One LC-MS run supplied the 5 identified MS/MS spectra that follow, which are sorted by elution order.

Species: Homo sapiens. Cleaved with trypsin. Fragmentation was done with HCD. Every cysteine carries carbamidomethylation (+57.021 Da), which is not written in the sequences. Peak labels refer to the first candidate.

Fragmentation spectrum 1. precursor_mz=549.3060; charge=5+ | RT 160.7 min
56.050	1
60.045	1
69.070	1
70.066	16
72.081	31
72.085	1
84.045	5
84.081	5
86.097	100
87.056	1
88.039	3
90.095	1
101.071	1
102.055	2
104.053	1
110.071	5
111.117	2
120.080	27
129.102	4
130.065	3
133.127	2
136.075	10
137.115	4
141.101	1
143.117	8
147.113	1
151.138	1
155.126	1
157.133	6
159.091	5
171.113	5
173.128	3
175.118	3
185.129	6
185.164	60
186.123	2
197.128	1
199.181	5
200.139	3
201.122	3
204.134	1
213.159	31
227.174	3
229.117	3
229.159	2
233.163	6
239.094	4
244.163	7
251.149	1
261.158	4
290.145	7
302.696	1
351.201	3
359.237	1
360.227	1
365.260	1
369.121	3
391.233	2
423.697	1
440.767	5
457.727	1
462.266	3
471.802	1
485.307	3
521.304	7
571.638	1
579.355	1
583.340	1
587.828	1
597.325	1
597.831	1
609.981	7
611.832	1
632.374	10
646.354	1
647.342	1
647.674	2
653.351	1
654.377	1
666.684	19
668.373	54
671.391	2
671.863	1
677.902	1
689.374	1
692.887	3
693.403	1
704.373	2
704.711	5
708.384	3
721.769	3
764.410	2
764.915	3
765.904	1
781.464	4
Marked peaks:
175.118	y1 +R
290.145	y2 +D
646.354	y5 +LKD
457.727	y7^2 +HM
671.863	y11^2
764.410	y13^2 +GK
571.638	y15^3 +NA
609.981	y16^3 +D
647.674	y17^3 +L
666.684	y18^3 +G
704.373	y19^3 +L
485.307	b5
632.374	b6 +F
60.045	a1
360.227	internal LVF
72.081	Imm-V
84.081	Imm-K-NH3
86.097	Imm-L/I
87.056	Imm-N
88.039	Imm-D
104.053	Imm-M
110.071	Imm-H
120.080	Imm-F
764.915	y13^2 M+1
Interpretation: SGKLVFLGLDNAGKTTLLHMLKDDR
Reliability: high, 99%
Chemical formula: C121H204N34O36S; Share of listed intensity explained: 41%; Organism: Homo sapiens

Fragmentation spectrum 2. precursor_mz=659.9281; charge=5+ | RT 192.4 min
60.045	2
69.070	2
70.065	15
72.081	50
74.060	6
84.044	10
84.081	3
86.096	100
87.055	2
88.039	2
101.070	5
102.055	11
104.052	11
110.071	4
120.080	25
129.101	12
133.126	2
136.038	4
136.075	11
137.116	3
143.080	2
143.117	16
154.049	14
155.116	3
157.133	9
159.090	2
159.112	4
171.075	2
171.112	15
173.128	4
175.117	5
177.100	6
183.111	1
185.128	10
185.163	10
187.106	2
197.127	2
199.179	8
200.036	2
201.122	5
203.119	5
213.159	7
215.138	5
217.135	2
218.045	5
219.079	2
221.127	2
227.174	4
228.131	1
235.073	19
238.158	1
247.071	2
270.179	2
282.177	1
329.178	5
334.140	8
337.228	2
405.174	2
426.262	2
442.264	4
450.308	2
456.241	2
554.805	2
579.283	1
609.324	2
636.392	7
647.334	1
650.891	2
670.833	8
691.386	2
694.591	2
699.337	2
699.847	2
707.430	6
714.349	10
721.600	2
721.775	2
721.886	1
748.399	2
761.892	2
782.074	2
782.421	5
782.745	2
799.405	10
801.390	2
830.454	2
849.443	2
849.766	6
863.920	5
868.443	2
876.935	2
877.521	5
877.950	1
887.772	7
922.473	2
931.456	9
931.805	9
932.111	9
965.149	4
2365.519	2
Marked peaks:
175.117	y1 +R
830.454	y6
691.386	y10^2
922.473	y14^2
748.399	y18^3
782.074	y19^3 +T
849.443	y21^3 +SD
887.772	y22^3 +D
931.456	y23^3 +M
235.073	b2 +SM(+15.99)
334.140	b3 +V
405.174	b4 +A
171.075	b2-CH4SO
60.045	a1
143.117	internal VA-CO
171.112	internal VA
219.079	internal MD-CO
228.131	internal NI
247.071	internal MD
270.179	internal VAV
72.081	Imm-V
74.060	Imm-T
84.044	Imm-E-H2O
84.081	Imm-K-NH3
86.096	Imm-L/I
87.055	Imm-N
88.039	Imm-D
102.055	Imm-E
104.052	Imm-M
120.080	Imm-F
136.075	Imm-Y
159.090	Imm-W
Interpretation: SM(+15.99)VAVMDSDTTGKLGFEEFKYLWNNIKR
Reliability: fairly high, 90%
Chemical formula: C147H227N37O45S2; Share of listed intensity explained: 54%; Organism: Homo sapiens

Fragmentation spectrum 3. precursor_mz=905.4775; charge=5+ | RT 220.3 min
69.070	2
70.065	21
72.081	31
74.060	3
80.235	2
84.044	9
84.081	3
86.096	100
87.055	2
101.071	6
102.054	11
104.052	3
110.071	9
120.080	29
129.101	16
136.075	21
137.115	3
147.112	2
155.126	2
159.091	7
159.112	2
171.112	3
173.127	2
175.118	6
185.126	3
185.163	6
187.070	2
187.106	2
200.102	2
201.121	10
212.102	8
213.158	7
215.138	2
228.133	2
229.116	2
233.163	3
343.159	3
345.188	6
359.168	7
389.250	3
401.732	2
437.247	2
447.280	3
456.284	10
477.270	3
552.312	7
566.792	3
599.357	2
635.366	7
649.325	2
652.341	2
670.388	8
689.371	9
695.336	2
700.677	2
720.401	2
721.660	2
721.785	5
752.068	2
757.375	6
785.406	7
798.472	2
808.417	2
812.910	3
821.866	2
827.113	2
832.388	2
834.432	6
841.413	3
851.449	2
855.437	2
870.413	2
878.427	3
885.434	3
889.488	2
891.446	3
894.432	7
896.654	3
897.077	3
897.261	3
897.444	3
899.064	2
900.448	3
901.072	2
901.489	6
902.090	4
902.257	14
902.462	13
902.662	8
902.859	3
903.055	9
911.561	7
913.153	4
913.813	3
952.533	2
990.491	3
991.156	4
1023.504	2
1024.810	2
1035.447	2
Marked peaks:
175.118	y1 +R
389.250	y3 +LT
552.312	y4 +Y
689.371	y5 +H
345.188	y5^2
401.732	y6^2 +L
437.247	y7^2 +A
894.432	y15^2
649.325	y17^3 +SA
757.375	y20^3 +PQV
990.491	y26^3
1023.504	y27^3 +V
599.357	b5
670.388	b6 +A
798.472	b7 +K
911.561	b8 +I
456.284	b8^2
635.366	b11^2 +PNF
952.533	b16^2
752.068	b19^3 +VNH
827.113	b21^3 +PQ
885.434	y15-H2O^2
447.280	b8-H2O^2
159.112	internal VS-CO
171.112	internal LG
173.127	internal VT-CO
185.126	internal IA
187.070	internal GE
187.106	internal VS
201.121	internal VT
212.102	internal PN
215.138	internal LT
228.133	internal QV
359.168	internal PNF
70.065	Imm-P
72.081	Imm-V
74.060	Imm-T
84.044	Imm-E-H2O
84.081	Imm-K-NH3
86.096	Imm-L/I
87.055	Imm-N
101.071	Imm-Q
102.054	Imm-E
110.071	Imm-H
120.080	Imm-F
136.075	Imm-Y
159.091	Imm-W
Interpretation: RSELIAKIPNFWVTTFVNHPQVSALLGEEDEEALHYLTR
Reliability: fairly high, 90%
Chemical formula: C206H316N54O61; Share of listed intensity explained: 66%; Organism: Homo sapiens

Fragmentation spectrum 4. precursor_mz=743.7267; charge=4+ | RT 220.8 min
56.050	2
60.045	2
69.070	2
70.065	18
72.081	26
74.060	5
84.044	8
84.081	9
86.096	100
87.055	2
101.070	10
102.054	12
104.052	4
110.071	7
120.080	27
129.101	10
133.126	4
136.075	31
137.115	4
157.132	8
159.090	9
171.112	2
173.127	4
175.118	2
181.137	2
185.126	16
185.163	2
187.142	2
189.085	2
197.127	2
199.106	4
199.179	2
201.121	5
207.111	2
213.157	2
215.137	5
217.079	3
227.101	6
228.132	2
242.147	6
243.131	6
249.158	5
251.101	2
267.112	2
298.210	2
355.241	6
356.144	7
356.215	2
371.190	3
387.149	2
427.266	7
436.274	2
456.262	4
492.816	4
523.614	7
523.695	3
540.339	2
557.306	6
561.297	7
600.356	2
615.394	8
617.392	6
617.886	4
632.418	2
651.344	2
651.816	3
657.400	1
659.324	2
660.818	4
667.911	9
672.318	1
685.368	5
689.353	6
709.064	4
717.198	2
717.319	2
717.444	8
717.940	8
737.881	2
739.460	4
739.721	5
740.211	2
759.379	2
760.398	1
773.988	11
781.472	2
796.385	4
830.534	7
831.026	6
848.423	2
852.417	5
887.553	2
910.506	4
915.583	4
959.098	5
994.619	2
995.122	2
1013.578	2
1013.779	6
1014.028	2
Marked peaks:
175.118	y1 +R
617.392	y11^2
667.911	y12^2 +T
717.444	y13^2 +V
773.988	y14^2 +L
830.534	y15^2 +L
915.583	y17^2 +GL
959.098	y18^2 +S
994.619	y19^2 +A
355.241	b3 +RVV
615.394	b5 +FL
436.274	b7^2 +KQ
492.816	b8^2 +L
600.356	b11^2 +ASG
120.080	b2-NH3^2
427.266	b7-H2O^2
995.122	b19-NH3^2
739.460	p-NH3^4
157.132	internal LA-CO
171.112	internal GL
173.127	internal VT-CO
185.126	internal LA
185.163	internal LV-CO
197.127	internal VP
201.121	internal VT
213.157	internal LV
228.132	internal LN
242.147	internal QL
60.045	Imm-S
70.065	Imm-P
72.081	Imm-V
74.060	Imm-T
84.044	Imm-Q-NH3
84.081	Imm-K-NH3
86.096	Imm-L/I
87.055	Imm-N
101.070	Imm-Q
717.940	y13^2 M+1
Interpretation: RVVFLKQLASGLLLVTGPLVLNRVPLR
Reliability: fairly high, 90%
Chemical formula: C139H243N39O32; Share of listed intensity explained: 57%; Organism: Homo sapiens

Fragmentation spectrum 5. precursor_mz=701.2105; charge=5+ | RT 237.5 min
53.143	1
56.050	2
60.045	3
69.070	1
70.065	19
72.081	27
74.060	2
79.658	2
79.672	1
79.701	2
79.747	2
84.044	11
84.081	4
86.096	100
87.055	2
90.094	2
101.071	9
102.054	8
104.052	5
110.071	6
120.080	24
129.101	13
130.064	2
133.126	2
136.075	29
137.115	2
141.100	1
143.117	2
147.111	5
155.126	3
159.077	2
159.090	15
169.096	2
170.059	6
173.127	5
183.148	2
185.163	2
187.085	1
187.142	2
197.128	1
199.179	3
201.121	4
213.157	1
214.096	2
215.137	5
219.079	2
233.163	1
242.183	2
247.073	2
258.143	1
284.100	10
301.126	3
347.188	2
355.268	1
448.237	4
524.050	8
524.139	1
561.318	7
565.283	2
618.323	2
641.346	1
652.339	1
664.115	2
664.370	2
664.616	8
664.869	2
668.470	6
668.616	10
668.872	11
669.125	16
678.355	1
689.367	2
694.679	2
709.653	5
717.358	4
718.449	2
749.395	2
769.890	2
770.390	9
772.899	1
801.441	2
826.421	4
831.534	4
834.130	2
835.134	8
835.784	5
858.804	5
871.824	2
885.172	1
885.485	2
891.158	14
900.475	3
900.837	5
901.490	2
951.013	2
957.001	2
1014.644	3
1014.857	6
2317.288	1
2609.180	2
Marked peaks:
147.111	y1 +K
74.060	y1^2
347.188	y3 +AE
448.237	y4 +T
561.318	y5 +L
689.367	y6 +Q
801.441	y21^3
835.134	y22^3 +T
858.804	y23^3 +A
891.158	y24^3 +P
242.183	b2 +LK
355.268	b3 +L
668.470	b6 +SIL
831.534	b7 +Y
678.355	b18^3
834.130	b22^3
871.824	b23^3 +I
900.837	b24^3 +S
129.101	y1-H2O
258.143	y2-H2O
141.100	internal PA-CO
169.096	internal PA
173.127	internal LS-CO
185.163	internal VI-CO
187.142	internal LT-CO
197.128	internal LT-H2O
201.121	internal LS
213.157	internal VI
215.137	internal LT
60.045	Imm-S
70.065	Imm-P
72.081	Imm-V
84.044	Imm-E-H2O
84.081	Imm-K-NH3
86.096	Imm-L/I
87.055	Imm-N
101.071	Imm-Q
102.054	Imm-E
120.080	Imm-F
136.075	Imm-Y
Interpretation: LKLSILYPATTGRNFDEILRVVISLQLTAEK
Reliability: fairly high, 90%
Chemical formula: C160H269N41O46; Share of listed intensity explained: 63%; Organism: Homo sapiens